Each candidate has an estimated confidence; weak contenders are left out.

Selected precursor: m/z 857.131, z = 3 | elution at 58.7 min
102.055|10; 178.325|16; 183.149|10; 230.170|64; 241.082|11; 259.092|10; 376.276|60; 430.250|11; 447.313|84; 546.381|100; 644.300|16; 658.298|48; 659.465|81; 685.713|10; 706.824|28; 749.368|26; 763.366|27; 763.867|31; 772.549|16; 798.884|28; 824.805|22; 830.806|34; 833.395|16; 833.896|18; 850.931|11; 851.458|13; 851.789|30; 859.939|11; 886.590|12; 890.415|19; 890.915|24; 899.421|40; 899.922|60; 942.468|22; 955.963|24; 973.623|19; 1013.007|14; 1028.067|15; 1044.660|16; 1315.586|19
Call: [+229.1629]-AENRY[+79.9663]GVSEPLASNIIVAK[+229.1629]
Confidence in the match: 98%
Alternative assignments: none
PTMs: a TMT 6/10/11-plex tag on the N-terminus, phosphorylation on Y5 and a TMT 6/10/11-plex tag on K19
Matched intensity: 80%
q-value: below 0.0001
Protein match: Titin (Ttn, A2ASS6)
Protein positions: 29522-29540
Species: Mus musculus
Precursor neutral mass: 2568.371 Da
Order not fixed by the main ion series: A1-E2, N3-E9
Labelled peaks: 102.055 [imm E] | 230.170 [intact tag] | 376.276 [y1] | 430.250 [b2] | 447.313 [y2] | 546.381 [y3] | 658.298 [b9(2+)] | 659.465 [y4] | 706.824 [b10(2+)] | 763.366 [b11(2+)] | 763.867 [b11(2+) 13C] | 772.549 [y5] | 798.884 [b12(2+)] | 833.395 [b13-H2O(2+)] | 833.896 [b13-H2O(2+) 13C] | 851.458 [precursor-NH3(3+)] | 851.789 [precursor-NH3(3+) 13C] | 886.590 [y6] | 890.415 [b14-H2O(2+)] | 890.915 [b14-NH3(2+)] | 899.421 [b14(2+)] | 899.922 [b14(2+) 13C] | 955.963 [b15(2+)] | 973.623 [y7] | 1044.660 [y8] | 1315.586 [b9]

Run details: The biological source of the sample is Mus musculus. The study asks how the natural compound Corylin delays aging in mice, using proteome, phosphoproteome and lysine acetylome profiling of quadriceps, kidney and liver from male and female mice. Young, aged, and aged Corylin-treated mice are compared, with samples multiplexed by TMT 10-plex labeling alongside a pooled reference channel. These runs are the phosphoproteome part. Tissue proteins extracted, trypsin digested, TMT 10-plex labeled and pooled; acetyl-lysine immunoaffinity enrichment, then TiO2 phosphopeptide enrichment of flow-through; 2D nanoLC-MS/MS on Dionex UltiMate 3000 with Orbitrap Fusion Lumos, MS2 quantification. Sample details: strain: C57BL/6J; material: quadriceps muscle; extract: TiO2 phosphopeptide enrichment (acetyl-lysine flow-through); sex: female; mixed groups: young, aged, aged + Corylin, pooled reference. Proteolytic enzyme: trypsin. These spectra were measured on Orbitrap Fusion Lumos.